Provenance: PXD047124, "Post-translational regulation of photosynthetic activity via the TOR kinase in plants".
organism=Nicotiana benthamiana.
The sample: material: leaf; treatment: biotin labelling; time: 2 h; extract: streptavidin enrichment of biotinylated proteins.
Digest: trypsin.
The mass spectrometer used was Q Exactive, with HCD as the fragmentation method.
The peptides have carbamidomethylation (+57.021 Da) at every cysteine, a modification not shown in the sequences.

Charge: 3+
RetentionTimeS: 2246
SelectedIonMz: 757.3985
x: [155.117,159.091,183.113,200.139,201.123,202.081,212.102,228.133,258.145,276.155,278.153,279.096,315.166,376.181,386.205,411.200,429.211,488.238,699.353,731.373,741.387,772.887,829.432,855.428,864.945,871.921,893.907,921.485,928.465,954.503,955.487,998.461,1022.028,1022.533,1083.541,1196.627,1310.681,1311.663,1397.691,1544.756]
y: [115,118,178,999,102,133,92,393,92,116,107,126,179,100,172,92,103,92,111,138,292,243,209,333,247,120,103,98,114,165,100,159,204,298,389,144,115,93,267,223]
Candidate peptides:
#1 NINSLALFSNIEVNPRPDEK | secure, 99%
Modified residues: none
Elemental formula: C99H160N28O33
Theoretical neutral mass: 2269.1703 Da
Cleavages seen: 14 of 19
Observed mass: 2269.174 Da
Assigned peaks: 183.113 [internal-SL-18], 200.139 [a2], 201.123 [internal-SL], 202.081 [internal-NS], 212.102 [internal-NP], 228.133 [b2], 258.145 [y2-18], 276.155 [y2], 315.166 [internal-INS], 386.205 [internal-NSLA], 411.200 [b4-18], 429.211 [b4], 488.238 [y4], 699.353 [y12^2], 741.387 [y6], 772.887 [y13^2], 829.432 [y14^2], 855.428 [y7], 864.945 [y15^2], 921.485 [y16^2], 954.503 [y8], 1022.028 [y18^2], 1022.533 [y18^2 iso1], 1083.541 [y9], 1196.627 [y10], 1310.681 [y11], 1397.691 [y12], 1544.756 [y13]